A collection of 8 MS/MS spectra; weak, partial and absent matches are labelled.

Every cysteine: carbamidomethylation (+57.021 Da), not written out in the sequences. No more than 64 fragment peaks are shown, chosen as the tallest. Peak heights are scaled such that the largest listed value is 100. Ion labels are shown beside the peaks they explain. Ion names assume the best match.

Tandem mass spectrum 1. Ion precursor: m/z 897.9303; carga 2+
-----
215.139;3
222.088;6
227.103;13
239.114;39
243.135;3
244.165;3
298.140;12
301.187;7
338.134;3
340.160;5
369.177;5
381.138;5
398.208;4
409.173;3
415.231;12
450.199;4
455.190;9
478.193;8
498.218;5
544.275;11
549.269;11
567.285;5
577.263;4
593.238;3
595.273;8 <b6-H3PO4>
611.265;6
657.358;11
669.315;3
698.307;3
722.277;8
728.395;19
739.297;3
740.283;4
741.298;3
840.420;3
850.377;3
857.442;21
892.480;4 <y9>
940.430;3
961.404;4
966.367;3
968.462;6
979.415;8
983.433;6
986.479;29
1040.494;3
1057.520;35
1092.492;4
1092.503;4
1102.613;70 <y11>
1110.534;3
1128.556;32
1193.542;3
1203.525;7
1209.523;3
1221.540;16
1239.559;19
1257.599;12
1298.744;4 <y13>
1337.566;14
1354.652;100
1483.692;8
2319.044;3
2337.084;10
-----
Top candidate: EEAS(ph)PVPLTSNVGSTVK (confidence 0.60)
Neutral mass: 1793.846 Da

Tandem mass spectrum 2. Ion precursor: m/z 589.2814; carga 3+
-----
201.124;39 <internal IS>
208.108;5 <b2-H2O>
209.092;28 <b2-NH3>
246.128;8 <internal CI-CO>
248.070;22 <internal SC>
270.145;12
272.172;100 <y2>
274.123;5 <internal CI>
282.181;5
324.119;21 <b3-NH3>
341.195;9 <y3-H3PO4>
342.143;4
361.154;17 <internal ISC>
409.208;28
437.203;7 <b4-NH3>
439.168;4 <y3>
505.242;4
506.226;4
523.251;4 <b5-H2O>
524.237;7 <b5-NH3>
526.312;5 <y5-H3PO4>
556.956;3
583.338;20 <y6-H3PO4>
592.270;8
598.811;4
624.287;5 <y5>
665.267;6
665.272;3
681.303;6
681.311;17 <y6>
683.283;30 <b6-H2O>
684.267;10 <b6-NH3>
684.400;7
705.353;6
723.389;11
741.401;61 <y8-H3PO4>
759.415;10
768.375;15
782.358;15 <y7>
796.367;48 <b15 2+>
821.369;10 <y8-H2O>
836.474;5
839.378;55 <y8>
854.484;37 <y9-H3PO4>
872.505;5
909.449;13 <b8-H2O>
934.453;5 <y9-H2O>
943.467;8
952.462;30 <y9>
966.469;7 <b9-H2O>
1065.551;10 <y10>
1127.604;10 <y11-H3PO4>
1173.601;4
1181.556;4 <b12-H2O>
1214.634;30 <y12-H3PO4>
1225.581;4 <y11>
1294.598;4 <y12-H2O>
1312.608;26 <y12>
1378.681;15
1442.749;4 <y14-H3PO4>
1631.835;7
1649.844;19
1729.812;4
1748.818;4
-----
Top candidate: QPDISCILGTGGKS(ph)PR (confidence 0.99)
Mods: phosphorylation on S14
Mass error: -0.3 ppm
Matched intensity: 78%
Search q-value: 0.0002
Organism: Homo sapiens
Neutral mass: 1764.822 Da

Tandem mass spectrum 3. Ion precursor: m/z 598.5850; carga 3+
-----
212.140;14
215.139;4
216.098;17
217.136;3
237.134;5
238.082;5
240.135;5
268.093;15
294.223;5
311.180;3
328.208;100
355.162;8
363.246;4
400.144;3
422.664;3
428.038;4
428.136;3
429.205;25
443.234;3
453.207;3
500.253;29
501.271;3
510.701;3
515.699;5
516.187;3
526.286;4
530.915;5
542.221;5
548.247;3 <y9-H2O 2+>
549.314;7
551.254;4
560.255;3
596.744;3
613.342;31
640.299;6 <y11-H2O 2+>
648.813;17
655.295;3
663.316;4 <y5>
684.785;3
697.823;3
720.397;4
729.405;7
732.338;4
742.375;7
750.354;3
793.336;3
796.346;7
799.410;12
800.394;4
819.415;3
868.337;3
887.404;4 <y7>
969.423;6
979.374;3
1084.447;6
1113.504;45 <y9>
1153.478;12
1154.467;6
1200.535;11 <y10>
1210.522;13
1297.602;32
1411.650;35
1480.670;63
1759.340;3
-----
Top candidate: TS(ph)IDPSPESHEVMER (confidence 0.55) / T(ph)SIDPSPESHEVMER (confidence 0.25) / TSIDPS(ph)PESHEVMER (confidence 0.05)
Organism: Homo sapiens
Neutral mass: 1792.733 Da

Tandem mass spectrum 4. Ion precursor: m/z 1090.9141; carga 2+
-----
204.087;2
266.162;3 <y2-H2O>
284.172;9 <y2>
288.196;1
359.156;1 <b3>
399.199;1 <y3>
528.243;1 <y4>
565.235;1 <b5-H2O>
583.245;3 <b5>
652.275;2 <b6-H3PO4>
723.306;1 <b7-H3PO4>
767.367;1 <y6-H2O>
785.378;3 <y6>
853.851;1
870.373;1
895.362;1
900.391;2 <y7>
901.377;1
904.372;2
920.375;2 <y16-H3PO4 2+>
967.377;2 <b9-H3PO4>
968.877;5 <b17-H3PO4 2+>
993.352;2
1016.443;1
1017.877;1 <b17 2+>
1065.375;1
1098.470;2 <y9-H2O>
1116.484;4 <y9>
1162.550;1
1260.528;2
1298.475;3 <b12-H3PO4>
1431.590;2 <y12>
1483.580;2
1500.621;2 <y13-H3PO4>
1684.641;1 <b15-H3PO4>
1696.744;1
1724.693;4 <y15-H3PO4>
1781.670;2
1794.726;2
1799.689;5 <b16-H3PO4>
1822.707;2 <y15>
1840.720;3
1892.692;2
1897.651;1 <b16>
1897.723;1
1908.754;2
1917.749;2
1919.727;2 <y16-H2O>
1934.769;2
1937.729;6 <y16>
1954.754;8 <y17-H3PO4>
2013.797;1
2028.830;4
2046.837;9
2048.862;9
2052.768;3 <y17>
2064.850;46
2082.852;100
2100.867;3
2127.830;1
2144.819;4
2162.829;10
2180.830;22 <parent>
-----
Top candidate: KDDSHS(ph)AEDSEDEKEDHK (confidence 0.95)
Mods: phosphorylation on S6
Mass error: -1.9 ppm
Matched intensity: 33%
Organism: Homo sapiens
Neutral mass: 2179.814 Da

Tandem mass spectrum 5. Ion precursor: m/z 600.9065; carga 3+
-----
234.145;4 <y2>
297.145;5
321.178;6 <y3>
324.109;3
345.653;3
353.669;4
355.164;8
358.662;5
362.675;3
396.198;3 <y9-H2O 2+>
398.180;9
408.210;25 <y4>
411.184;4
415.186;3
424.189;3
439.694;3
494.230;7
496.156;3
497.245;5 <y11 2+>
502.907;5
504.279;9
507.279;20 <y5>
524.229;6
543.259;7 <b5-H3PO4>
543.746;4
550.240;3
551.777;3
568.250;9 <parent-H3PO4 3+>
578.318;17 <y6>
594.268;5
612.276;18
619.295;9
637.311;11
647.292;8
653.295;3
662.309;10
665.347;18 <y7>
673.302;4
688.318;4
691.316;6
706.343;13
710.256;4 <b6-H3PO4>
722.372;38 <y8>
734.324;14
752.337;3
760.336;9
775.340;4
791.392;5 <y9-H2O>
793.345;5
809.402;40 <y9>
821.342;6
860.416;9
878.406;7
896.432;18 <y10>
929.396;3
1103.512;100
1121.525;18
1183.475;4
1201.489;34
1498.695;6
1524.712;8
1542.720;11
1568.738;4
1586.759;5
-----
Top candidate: T(ph)SRDTS(ph)PSSGSAVSSSK (confidence 0.40) / TSRDT(ph)S(ph)PSSGSAVSSSK (confidence 0.30) / TS(ph)RDTS(ph)PSSGSAVSSSK (confidence 0.25)
Organism: Homo sapiens
Neutral mass: 1799.698 Da

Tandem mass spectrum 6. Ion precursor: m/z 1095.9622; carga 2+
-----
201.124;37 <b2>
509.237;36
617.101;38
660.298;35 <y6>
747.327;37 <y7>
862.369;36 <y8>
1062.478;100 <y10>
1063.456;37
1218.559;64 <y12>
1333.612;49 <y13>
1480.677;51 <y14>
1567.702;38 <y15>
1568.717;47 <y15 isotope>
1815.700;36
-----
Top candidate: TVS(ph)QQSFDGVSLDSSGPEDR (confidence 0.85) / T(ph)VSQQSFDGVSLDSSGPEDR (confidence 0.05)
Mods: phosphorylation on S3
Mass error: -0.7 ppm
Matched intensity: 77%
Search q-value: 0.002
Organism: Homo sapiens
Neutral mass: 2189.910 Da

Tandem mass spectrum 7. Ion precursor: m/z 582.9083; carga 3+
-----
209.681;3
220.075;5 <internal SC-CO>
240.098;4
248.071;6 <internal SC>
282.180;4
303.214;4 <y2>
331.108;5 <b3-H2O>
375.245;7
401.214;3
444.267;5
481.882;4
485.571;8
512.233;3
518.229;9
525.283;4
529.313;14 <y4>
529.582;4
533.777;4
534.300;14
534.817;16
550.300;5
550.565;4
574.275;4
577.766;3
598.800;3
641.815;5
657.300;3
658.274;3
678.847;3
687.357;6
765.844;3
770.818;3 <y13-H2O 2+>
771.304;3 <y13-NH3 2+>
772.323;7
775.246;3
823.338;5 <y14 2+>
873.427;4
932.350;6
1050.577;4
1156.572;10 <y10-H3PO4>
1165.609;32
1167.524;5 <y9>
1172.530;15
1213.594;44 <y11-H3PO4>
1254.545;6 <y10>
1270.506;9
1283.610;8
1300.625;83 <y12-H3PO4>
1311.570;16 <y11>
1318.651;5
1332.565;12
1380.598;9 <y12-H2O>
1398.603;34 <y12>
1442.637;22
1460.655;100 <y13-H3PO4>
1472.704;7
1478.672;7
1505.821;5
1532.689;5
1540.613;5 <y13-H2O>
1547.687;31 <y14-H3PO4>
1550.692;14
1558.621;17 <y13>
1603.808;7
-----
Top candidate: TSCSGSGERES(ph)PERK (confidence 0.90) / TSCSGS(ph)GERESPERK (confidence 0.10)
Mods: phosphorylation on S11
Mass error: -0.5 ppm
Matched intensity: 57%
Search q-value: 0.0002
Organism: Homo sapiens
Neutral mass: 1745.703 Da

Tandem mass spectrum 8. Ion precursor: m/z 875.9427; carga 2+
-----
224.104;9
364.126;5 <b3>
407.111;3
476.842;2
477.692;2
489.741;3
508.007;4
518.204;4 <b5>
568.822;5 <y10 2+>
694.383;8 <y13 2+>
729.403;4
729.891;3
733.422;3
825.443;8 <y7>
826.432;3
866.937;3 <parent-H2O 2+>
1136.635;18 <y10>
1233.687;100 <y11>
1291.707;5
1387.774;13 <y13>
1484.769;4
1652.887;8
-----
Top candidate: VPS(ph)PGPPTLTSYSVLR (confidence 0.90)
Mods: phosphorylation on S3
Mass error: +0.3 ppm
Matched intensity: 76%
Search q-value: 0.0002
Organism: Homo sapiens
Neutral mass: 1749.871 Da

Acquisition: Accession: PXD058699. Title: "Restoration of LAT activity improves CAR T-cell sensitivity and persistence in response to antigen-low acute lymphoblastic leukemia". The analysed material came from Homo sapiens. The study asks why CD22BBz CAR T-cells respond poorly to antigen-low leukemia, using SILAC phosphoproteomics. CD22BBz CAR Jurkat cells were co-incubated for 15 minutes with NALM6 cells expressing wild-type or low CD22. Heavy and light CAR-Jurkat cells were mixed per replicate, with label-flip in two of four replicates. Enzymatic digestion was performed using trypsin. Measured on Q Exactive HF-X. Peaks come from MaxQuant's processed lists, in which most multiply charged fragments are given as 1+.